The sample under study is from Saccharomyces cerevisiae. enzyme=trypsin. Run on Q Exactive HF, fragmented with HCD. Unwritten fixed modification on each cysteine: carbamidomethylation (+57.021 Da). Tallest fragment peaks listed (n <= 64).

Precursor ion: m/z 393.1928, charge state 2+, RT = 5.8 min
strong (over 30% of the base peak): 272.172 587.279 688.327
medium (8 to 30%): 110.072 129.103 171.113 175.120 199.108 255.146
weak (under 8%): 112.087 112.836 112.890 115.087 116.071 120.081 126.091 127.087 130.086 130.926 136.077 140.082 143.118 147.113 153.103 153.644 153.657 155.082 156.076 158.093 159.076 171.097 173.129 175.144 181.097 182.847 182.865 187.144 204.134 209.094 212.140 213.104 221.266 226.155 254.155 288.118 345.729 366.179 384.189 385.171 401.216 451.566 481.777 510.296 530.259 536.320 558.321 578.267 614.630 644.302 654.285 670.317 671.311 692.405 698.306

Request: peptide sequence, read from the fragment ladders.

Since the precursor at m/z 393.1928 has charge 2+, its neutral mass is 784.371 Da.

y ladder, read from the C-terminal end, beginning with water plus a proton (19.018):
y1 175.120: +156.102 = R
y2 272.172: +97.052 = P
y3 401.216: +129.044 = E
y4 530.259: +129.043 = E
y5 587.279: +57.020 = G
y6 688.327: +101.048 = T
MH+ minus the last y ion: 97.05 = P

b series, N-terminal residue first, counted from a proton (1.007):
b2 199.108: +198.101 = perhaps P + T (order unknown)
b? 385.171: +186.063 = perhaps W, or A + D, or E + G (order unknown)
From the last b ion to the whole peptide (MH+, less water): 382.20 = an unread stretch

The peptide PTGEEPR is the match, with a theoretical mass of 784.372 Da.

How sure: 99%
Interpreted peaks: 112.087 -> imm. R-NH3, 158.093 -> y1-NH3, 159.076 -> internal TG, 171.113 -> a2, 175.120 -> y1, 181.097 -> b2-H2O, 199.108 -> b2, 255.146 -> y2-NH3, 272.172 -> y2, 288.118 -> internal TGE, 384.189 -> prec-H2O(2+), 385.171 -> b4, 401.216 -> y3, 530.259 -> y4, 587.279 -> y5, 670.317 -> y6-H2O, 688.327 -> y6